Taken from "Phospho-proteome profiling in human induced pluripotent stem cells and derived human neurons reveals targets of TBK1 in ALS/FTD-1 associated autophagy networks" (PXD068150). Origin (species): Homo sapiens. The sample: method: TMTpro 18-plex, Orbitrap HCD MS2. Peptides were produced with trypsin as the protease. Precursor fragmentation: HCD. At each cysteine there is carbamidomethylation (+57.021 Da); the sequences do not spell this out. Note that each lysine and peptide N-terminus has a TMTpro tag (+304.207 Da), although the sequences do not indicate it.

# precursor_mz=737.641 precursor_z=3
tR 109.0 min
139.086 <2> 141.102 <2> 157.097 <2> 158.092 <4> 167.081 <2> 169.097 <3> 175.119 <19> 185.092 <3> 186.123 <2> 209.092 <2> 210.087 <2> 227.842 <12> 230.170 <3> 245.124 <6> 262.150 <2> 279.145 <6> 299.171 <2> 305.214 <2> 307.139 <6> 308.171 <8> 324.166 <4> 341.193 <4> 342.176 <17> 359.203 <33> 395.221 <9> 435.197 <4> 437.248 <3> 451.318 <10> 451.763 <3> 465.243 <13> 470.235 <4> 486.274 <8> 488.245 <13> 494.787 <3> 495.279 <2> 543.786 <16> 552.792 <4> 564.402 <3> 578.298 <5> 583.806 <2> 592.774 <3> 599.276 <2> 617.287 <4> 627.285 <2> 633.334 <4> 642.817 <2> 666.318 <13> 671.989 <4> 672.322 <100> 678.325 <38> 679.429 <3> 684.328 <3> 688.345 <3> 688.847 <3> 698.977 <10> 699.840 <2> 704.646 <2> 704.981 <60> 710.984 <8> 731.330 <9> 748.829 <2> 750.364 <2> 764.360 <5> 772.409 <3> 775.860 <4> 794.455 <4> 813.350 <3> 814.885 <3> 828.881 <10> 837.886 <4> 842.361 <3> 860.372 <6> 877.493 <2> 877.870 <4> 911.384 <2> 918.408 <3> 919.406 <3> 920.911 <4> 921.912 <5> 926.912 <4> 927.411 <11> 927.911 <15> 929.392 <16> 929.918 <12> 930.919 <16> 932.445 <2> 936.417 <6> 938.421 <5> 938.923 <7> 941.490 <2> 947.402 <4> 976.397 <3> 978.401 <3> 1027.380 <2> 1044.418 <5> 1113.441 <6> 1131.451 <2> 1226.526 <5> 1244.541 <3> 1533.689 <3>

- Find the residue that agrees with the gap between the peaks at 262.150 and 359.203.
  The match is proline (P): gap 97.053, residue mass 97.053.

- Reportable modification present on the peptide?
  Yes. To be listed: phosphorylation on S6 and phosphorylation on S8.

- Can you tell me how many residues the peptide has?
  15 residues long.

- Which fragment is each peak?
  175.119 → y(1) +R
262.150 → y(2) +S
359.203 → y(3) +P
488.245 → y(4) +E
617.287 → y(5) +E
731.330 → y(6) +N
860.372 → y(7) +E
1027.380 → y(8) +S(+79.97)
465.243 → b(1) +C
633.334 → b(3) +PA
395.221 → b(4)^2 +R
451.763 → b(5)^2 +L
592.774 → b(7)^2 +S(+79.97)D
158.092 → y(1)-17
245.124 → y(2)-17
341.193 → y(3)-18
342.176 → y(3)-17
470.235 → y(4)-18
599.276 → y(5)-18
842.361 → y(7)-18
929.392 → y(8)-98
1044.418 → y(9)-98
772.409 → b(4)-17
486.274 → b(6)-98^2
543.786 → b(7)-98^2
627.285 → b(8)-98^2
748.829 → b(10)-98^2
813.350 → b(11)-98^2
877.870 → b(12)-98^2
437.248 → a(1)
704.981 → precursor-98^3
305.214 → intact tag

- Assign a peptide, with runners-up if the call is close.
  CPARLS(+79.97)DS(+79.97)ENEEPSR - 99%

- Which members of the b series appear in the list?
  b1, b3, b4, b5 and b7.